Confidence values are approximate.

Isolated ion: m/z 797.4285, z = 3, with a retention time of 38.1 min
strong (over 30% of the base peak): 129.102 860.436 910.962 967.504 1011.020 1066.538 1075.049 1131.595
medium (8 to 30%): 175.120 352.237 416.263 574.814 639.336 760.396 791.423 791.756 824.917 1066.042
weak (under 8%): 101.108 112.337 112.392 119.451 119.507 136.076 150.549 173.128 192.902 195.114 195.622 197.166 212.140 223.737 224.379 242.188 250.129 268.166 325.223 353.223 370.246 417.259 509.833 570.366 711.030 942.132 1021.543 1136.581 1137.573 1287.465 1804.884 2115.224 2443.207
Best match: KLQSITAELEEIRGNYEGALR
Estimated probability: 99%
Calculated monoisotopic mass: 2389.2601 Da; Precursor mass error: +1.5 ppm; Matched intensity: 77%; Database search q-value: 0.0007; Observed mass: 2389.264 Da; Residues whose order the peaks leave open: L9-E10, I12-E17, G18-L20
Matched peaks:
101.108,a1+
136.076,imm(Y)
175.120,y1+
242.188,b2+
352.237,b3-H2O+
353.223,b3-NH3+
370.246,b3+
416.263,y4+
570.366,b5+
574.814,y10++
639.336,y11++
760.396,y13++
791.423,precursor-H2O+++
791.756,precursor-NH3+++
824.917,y14++
860.436,y15++
910.962,y16++
967.504,y17++
1011.020,y18++
1066.042,y19-H2O++
1066.538,y19-NH3++
1075.049,y19++
1131.595,y20++

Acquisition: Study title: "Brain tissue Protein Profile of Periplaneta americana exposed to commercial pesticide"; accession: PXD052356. The sample was obtained from Periplaneta americana. Sample details: material: brain tissue; treatment: commercial pesticide (Laxman Rekha). The proteins were cleaved with trypsin. Mass spectrometer Q Exactive, fragmentation HCD.